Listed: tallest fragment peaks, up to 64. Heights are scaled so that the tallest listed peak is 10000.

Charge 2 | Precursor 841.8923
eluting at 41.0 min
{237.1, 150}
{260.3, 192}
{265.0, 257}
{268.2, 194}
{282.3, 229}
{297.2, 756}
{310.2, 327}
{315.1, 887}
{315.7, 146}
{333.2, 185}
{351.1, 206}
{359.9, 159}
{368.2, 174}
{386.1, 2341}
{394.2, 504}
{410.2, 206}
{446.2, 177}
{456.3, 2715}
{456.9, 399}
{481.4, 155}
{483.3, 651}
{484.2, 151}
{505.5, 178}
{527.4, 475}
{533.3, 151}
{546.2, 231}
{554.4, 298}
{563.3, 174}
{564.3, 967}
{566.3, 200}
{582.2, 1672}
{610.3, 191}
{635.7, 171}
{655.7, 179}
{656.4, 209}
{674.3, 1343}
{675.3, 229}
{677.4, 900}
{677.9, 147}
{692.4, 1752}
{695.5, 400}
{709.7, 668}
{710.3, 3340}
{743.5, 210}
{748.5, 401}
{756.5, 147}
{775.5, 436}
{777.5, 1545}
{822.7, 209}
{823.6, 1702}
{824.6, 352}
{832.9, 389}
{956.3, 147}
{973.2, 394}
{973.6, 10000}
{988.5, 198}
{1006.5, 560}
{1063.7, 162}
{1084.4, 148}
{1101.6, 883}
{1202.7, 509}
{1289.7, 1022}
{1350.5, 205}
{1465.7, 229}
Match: TYESTQPQAGSLSDAK
Match confidence: confident
Error: -5.6 ppm
Neutral mass: 1681.770 Da
Annotation:
{237.1, 150} a2
{260.3, 192} unknown
{265.0, 257} b2
{268.2, 194} unknown
{282.3, 229} unknown
{297.2, 756} unknown
{310.2, 327} unknown
{315.1, 887} y3-18
{315.7, 146} unknown
{333.2, 185} y3
{351.1, 206} unknown
{359.9, 159} unknown
{368.2, 174} unknown
{386.1, 2341} unknown
{394.2, 504} b3
{410.2, 206} unknown
{446.2, 177} unknown
{456.3, 2715} unknown
{456.9, 399} unknown
{481.4, 155} unknown
{483.3, 651} unknown
{484.2, 151} unknown
{505.5, 178} unknown
{527.4, 475} unknown
{533.3, 151} y5
{546.2, 231} unknown
{554.4, 298} a5
{563.3, 174} unknown
{564.3, 967} b5-18
{566.3, 200} unknown
{582.2, 1672} b5
{610.3, 191} unknown
{635.7, 171} unknown
{655.7, 179} unknown
{656.4, 209} unknown
{674.3, 1343} unknown
{675.3, 229} unknown
{677.4, 900} y7
{677.9, 147} unknown
{692.4, 1752} b6-18
{695.5, 400} unknown
{709.7, 668} unknown
{710.3, 3340} b6
{743.5, 210} unknown
{748.5, 401} y8
{756.5, 147} unknown
{775.5, 436} unknown
{777.5, 1545} unknown
{822.7, 209} unknown
{823.6, 1702} unknown
{824.6, 352} unknown
{832.9, 389} precursor-18(2+)
{956.3, 147} unknown
{973.2, 394} unknown
{973.6, 10000} y10
{988.5, 198} unknown
{1006.5, 560} b9
{1063.7, 162} unknown
{1084.4, 148} unknown
{1101.6, 883} y11
{1202.7, 509} y12
{1289.7, 1022} y13
{1350.5, 205} b13
{1465.7, 229} b14

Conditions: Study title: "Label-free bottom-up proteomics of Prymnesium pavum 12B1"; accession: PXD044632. Taxonomy: Prymnesium parvum. Recorded for this sample: strain: 12B1; material: lyophilized cell pellet; extract: tryptic peptides (urea/SDS lysate). Peptides were generated by digestion with trypsin. Instrument: Orbitrap Fusion (fragmentation by CID). Fragment m/z values are accurate only to about 0.5.